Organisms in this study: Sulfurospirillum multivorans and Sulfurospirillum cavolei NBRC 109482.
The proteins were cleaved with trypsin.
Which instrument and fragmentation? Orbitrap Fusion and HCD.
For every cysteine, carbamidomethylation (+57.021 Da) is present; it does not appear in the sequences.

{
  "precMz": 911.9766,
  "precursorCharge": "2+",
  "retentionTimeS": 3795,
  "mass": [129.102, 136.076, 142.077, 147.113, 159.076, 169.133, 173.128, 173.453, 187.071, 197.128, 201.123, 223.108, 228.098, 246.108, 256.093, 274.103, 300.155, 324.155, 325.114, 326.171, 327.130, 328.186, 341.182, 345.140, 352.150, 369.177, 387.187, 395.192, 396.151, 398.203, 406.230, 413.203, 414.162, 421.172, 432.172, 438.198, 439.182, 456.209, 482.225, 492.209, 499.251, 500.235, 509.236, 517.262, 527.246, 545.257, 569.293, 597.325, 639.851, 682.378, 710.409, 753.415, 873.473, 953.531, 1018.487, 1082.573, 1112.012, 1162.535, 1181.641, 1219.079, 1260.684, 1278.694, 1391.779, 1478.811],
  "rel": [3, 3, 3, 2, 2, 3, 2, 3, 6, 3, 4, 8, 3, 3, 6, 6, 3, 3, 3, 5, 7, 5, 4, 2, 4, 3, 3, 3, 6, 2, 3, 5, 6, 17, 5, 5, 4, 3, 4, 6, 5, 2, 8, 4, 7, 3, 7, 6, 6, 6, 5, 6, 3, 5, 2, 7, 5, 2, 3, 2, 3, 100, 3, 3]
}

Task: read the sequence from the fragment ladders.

Given a precursor m/z of 911.9766 and a charge of 2+, the neutral mass equals 1821.939 Da.

y ladder as read from the C-terminus, with water plus a proton (19.018) as the base:
y1 147.113: +128.095 = K
y(n) 406.230: +259.117 = a gap that fits C(+57.02) + V, or K + M, or M + Q (order open)
y(n) 569.293: +163.063 = Y
y(n) 682.378: +113.085 = L/I
y(n) 753.415: +71.037 = A
y(n) 953.531: +200.116 = a gap that fits L/I + S, or T + V (order open)
y(n) 1082.573: +129.042 = E
y(n) 1181.641: +99.068 = V
y(n) 1278.694: +97.053 = P
y(n) 1391.779: +113.085 = L/I
y(n) 1478.811: +87.032 = S
Final y -> MH+: 344.13 = a stretch that the mass alone does not identify

Starting from a proton (1.007), the b series reads from the N-terminus:
b(n) 187.071: +186.064 = a gap that fits W, or A + D, or E + G (order open)
b(n) 274.103: +87.032 = S
b(n) 345.140: +71.037 = A
b(n) 432.172: +87.032 = S
b(n) 545.257: +113.085 = L/I

The steps fix [186.064 Da]SASLPVE[200.116 Da]ALY[259.117 Da]K, where a mass stands for residues that they leave open. I and L are not distinguished.

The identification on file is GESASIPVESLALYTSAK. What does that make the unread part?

186.064 = GE (calculated 186.064)
200.116 = SL (calculated 200.116)
259.117 = TSA (calculated 259.117)
Peptide mass: 1821.936 Da (calculated).

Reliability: firm
Assignments:
129.102,y1-H2O
136.076,Y immonium
147.113,y1
159.076,a2
169.133,internal-PV-CO
187.071,b2
197.128,internal-PV
201.123,y2-NH3
246.108,a3
256.093,b3-H2O
274.103,b3
326.171,internal-PVE
327.130,b4-H2O
345.140,b4
352.150,internal-YTS
406.230,y4
413.203,internal-PVES
414.162,b5-H2O
432.172,b5
517.262,a6
527.246,b6-H2O
545.257,b6
569.293,y5
597.325,internal-PVESLA
639.851,y12(2+)
682.378,y6
753.415,y7
953.531,y9
1082.573,y10
1181.641,y11
1260.684,y12-H2O
1278.694,y12
1391.779,y13
1478.811,y14